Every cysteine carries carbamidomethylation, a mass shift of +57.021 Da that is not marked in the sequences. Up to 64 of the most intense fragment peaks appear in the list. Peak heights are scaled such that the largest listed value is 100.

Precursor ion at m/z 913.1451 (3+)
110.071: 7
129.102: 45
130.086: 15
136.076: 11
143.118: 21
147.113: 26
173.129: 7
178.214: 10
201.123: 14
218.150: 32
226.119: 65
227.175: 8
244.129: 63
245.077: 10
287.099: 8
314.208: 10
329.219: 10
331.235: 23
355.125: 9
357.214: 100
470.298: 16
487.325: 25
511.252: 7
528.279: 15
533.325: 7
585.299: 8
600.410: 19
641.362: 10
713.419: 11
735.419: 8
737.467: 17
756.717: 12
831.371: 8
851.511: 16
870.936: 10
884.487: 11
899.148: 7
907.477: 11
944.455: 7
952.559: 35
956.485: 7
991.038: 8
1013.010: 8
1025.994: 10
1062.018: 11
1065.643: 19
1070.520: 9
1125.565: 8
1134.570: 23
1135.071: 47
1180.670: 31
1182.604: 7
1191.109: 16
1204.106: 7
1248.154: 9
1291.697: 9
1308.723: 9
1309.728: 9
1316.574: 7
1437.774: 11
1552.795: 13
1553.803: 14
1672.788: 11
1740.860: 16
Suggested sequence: [+42.0106]-SILIKDNGIGMDEQDLTNHLGVIAK as its M+1 isotope
Posterior probability: 0.85
Modifications: acetylation on the N-terminus; Calculated monoisotopic mass: 2735.4164 Da; Bond coverage: 18 of 24; Measured neutral mass: 2736.413 Da (M+1 peak); Residues the ladder does not order: S1-L3, N7-I9, G10-M11, G21-V22
Fragment ions:
110.071,imm(H)
129.102,y1-H2O
130.086,y1-NH3
147.113,y1
201.123,y2-NH3
218.150,y2
227.175,int IL
244.129,int KD
245.077,int DE
287.099,int DNG
314.208,y3-NH3
331.235,y3
357.214,int IKD
470.298,y5-NH3
487.325,y5
533.325,y10 2+
600.410,y6
737.467,y7
851.511,y8
870.936,y16 2+
952.559,y9
1013.010,y19 2+
1062.018,y20-NH3 2+
1065.643,y10
1070.520,y20 2+
1125.565,b20 2+
1134.570,y21 2+
1135.071,y21 2+ M+1
1180.670,y11
1182.604,y22-NH3 2+
1191.109,y22 2+
1291.697,y12-NH3
1308.723,y12
1309.728,y12 M+1
1437.774,y13
1552.795,y14
1553.803,y14 M+1
1740.860,y16

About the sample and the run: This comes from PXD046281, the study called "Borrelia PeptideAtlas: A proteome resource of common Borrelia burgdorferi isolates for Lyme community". Sampled organism(s): Borreliella burgdorferi. Proteome resource for common Borrelia burgdorferi isolates, built from total proteome, secretome and membrane proteome datasets of laboratory and infective isolates grown under different conditions. These runs cover B31 in stationary phase, surface-biotinylated membrane proteome of B31-5A4, and a high pH fractionated total proteome of B31-5A4. Conditions of this sample: run type: fraction series; strain: B31-5A4; extract: total proteome, high pH reversed-phase fractionation; fraction: fraction 4.